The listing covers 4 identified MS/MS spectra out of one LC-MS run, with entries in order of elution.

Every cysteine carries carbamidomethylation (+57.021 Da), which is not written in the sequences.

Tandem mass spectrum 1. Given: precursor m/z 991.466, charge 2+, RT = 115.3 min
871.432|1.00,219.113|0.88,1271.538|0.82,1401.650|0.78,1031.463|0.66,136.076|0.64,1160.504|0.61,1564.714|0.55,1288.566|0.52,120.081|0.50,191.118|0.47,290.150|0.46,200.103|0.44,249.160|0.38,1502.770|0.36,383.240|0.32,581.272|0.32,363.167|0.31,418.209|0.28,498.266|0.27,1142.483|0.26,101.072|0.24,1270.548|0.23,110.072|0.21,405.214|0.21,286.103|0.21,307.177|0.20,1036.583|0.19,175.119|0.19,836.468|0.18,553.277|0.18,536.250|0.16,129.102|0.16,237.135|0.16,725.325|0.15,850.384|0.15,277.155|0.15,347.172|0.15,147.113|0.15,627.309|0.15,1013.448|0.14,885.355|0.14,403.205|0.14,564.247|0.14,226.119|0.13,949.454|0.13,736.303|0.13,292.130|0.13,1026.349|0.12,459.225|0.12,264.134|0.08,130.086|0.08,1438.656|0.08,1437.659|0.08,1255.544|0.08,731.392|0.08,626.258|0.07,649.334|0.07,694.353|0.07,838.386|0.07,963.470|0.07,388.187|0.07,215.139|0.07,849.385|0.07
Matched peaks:
- y1+ +K, 147.113
- y3+ +HV, 383.240
- y4+ +D, 498.266
- y5+ +E, 627.309
- y7+ +PF, 871.432
- y8+ +C, 1031.463
- y9+ +Q[+0.9840], 1160.504
- y10+ +Q, 1288.566
- y11+ +L, 1401.650
- y12+ +Y, 1564.714
- b2+ +AF, 219.113
- b3+ +A, 290.150
- b4+ +Q, 418.209
- b5+ +Y, 581.272
- b6+ +L, 694.353
- y1-H2O+, 129.102
- y1-NH3+, 130.086
- y8-H2O+, 1013.448
- y10-H2O+, 1270.548
- y10-NH3+, 1271.538
- b5-NH3+, 564.247
- a2+, 191.118
- a5+, 553.277
- int(AQ), 200.103
- int(HV), 237.135
- int(YL-CO), 249.160
- int(QY-CO), 264.134
- int(YL), 277.155
- int(QY), 292.130
- int(FAQ), 347.172
- int(AQY), 363.167
- int(QYL), 405.214
- int(PFEDH), 626.258
- int(PFEDHV), 725.325
- imm(Q), 101.072
- imm(H), 110.072
- imm(F), 120.081
- imm(Y), 136.076
What it could be: {"AFAQYLQQ[+0.9840]CPFEDHVK": 0.99}
Calculated monoisotopic mass: 1980.9040 Da

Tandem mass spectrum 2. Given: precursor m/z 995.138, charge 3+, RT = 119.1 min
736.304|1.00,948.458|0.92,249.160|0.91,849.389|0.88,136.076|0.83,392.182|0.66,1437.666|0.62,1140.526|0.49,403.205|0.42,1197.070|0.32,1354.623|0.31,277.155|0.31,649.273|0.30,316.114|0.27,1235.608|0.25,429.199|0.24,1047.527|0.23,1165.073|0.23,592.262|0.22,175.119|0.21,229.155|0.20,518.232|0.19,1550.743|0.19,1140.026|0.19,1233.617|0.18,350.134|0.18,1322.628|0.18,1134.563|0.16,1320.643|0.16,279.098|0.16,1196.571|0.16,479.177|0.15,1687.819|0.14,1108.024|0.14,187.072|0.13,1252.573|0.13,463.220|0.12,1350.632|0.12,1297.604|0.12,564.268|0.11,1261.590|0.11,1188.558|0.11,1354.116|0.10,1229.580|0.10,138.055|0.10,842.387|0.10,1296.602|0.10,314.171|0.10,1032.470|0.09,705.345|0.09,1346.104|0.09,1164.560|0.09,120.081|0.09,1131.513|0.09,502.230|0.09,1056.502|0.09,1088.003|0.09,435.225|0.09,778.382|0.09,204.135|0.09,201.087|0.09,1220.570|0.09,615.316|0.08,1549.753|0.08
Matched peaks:
- y1+ +R, 175.119
- y3+ +NN, 403.205
- y4+ +D, 518.232
- y5+ +M, 649.273
- y6+ +S, 736.304
- y7+ +L, 849.389
- y8+ +V, 948.458
- y9+ +V, 1047.527
- y10+ +S, 1134.563
- y11+ +T, 1235.608
- y12+ +D, 1350.632
- y13+ +S, 1437.666
- y14+ +I, 1550.743
- y15+ +H, 1687.819
- y18++ +M[+15.9949]QT, 1032.470
- y20++ +SQ, 1140.026
- y21++ +L, 1196.571
- y24++ +DAE, 1354.116
- b2+ +LY, 277.155
- b3+ +D, 392.182
- b4+ +A, 463.220
- b5+ +E, 592.262
- b6+ +L, 705.345
- y19-NH3++, 1088.003
- y20-CH4SO++, 1108.024
- y20-NH3++, 1131.513
- y21-CH4SO++, 1164.560
- y22-NH3++, 1252.573
- a2+, 249.160
- a4+, 435.225
- a5+, 564.268
- int(DA), 187.072
- int(AE), 201.087
- int(YD), 279.098
- int(AEL), 314.171
- int(DAE), 316.114
- int(YDA), 350.134
- int(DAEL), 429.199
- int(YDAE), 479.177
- imm(Y), 136.076
- y20++ isotope, 1140.526
- y21++ isotope, 1197.070
- y24++ isotope, 1354.623
What it could be: {"LYDAELSQM[+15.9949]QTHISDTSVVLSMDNNR": 0.99}
Calculated monoisotopic mass: 2982.3699 Da

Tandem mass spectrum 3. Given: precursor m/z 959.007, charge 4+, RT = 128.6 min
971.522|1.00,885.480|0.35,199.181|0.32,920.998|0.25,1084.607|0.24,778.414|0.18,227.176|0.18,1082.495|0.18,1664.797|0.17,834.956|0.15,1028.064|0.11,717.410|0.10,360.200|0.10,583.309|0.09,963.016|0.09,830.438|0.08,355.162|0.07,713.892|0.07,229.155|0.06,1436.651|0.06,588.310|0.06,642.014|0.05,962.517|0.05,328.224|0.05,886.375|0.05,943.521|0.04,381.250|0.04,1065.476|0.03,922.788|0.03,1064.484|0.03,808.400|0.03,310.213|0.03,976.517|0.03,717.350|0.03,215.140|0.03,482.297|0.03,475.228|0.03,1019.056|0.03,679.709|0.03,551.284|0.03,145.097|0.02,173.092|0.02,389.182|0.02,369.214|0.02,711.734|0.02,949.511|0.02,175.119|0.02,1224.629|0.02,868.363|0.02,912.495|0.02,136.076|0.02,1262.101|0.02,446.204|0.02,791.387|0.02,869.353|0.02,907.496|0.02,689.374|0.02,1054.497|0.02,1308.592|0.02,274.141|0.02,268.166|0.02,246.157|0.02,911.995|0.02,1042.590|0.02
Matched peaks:
- y1+ +R, 175.119
- y2+ +A, 246.157
- y3+ +N, 360.200
- y4+ +D, 475.228
- y5+ +I, 588.310
- y6+ +E, 717.350
- y7+ +L, 830.438
- y8+ +I, 943.521
- y9+ +V, 1042.590
- y12++ +NNR, 713.892
- y13++ +E, 778.414
- y14++ +I, 834.956
- y15++ +T, 885.480
- y16++ +A, 920.998
- y17++ +T, 971.522
- y18++ +L, 1028.064
- y19++ +I, 1084.607
- y16-H2O++, 911.995
- y17-H2O++, 962.517
- y17-NH3++, 963.016
- y18-H2O++, 1019.056
- int(TA-CO), 145.097
- int(TA), 173.092
- int(IL-CO), 199.181
- int(TI), 215.140
- int(IL), 227.176
- int(TAT), 274.141
- int(ILT-H2O), 310.213
- int(ILT), 328.224
- imm(Y), 136.076
- y16-H2O++ isotope, 912.495
What it could be: {"[+42.0106]-SPYYKTIEELRDKILTATIENNRVILEIDNAR": 0.90}
Calculated monoisotopic mass: 3832.0371 Da

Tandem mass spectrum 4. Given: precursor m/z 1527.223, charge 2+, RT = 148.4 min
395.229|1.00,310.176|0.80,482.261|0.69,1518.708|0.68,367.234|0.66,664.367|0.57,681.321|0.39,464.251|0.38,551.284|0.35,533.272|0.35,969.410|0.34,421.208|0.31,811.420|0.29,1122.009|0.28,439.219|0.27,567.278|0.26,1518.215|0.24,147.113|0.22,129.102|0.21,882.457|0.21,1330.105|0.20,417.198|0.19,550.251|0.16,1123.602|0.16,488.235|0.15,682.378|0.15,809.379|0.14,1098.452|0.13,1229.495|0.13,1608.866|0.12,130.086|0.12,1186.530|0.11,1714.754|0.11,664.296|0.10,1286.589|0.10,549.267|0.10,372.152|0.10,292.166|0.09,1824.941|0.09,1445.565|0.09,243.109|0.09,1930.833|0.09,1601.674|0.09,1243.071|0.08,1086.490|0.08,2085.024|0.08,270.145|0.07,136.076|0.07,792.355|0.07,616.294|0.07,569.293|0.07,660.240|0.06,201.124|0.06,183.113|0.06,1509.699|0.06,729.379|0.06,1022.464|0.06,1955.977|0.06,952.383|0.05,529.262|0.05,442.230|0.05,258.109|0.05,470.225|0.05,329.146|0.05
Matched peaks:
- y1+ +K, 147.113
- y2+ +Y, 310.176
- y3+ +E, 439.219
- y4+ +Q, 567.278
- y5+ +N, 681.321
- y6+ +Q, 809.379
- y7+ +C, 969.410
- y8+ +E, 1098.452
- y9+ +M, 1229.495
- y11+ +SE, 1445.565
- y12+ +R, 1601.674
- y13+ +L, 1714.754
- y15+ +SE, 1930.833
- y16++ +L, 1022.464
- y17++ +Q, 1086.490
- y18++ +A, 1122.009
- y19++ +E, 1186.530
- y20++ +I, 1243.071
- y21++ +S, 1286.589
- y22++ +S, 1330.105
- b4+, 395.229
- b5+ +S, 482.261
- b6+ +S, 569.293
- b7+ +I, 682.378
- b8+ +E, 811.420
- b9+ +A, 882.457
- b11+ +QL, 1123.602
- b15+, 1608.866
- b17+ +SE, 1824.941
- b18+ +M, 1955.977
- b19+ +E, 2085.024
- y1-H2O+, 129.102
- y1-NH3+, 130.086
- y2-H2O+, 292.166
- y3-H2O+, 421.208
- y4-H2O+, 549.267
- y4-NH3+, 550.251
- y5-NH3+, 664.296
- y6-NH3+, 792.355
- y7-NH3+, 952.383
- b5-H2O+, 464.251
- b6-H2O+, 551.284
- b7-H2O+, 664.367
- a4+, 367.234
- precursor-H2O++, 1518.215
- precursor-NH3++, 1518.708
- int(IS-H2O), 183.113
- int(IS), 201.124
- int(QN), 243.109
- int(QE), 258.109
- int(EAQ), 329.146
- int(NQE), 372.152
- int(SSIE), 417.198
- int(IEAQ), 442.230
- imm(Y), 136.076
What it could be: {"[-17.0265]-QGLISSIEAQLSELRSEMECQNQEYK": 0.99}
Calculated monoisotopic mass: 3052.4118 Da

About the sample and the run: The material is from Homo sapiens. Sample conditions: material: stimulated saliva; extract: LysC and trypsin digest; method: nano-LC C18 reversed phase, Q Exactive HF, top12 DDA HCD. Acquired with HCD fragmentation.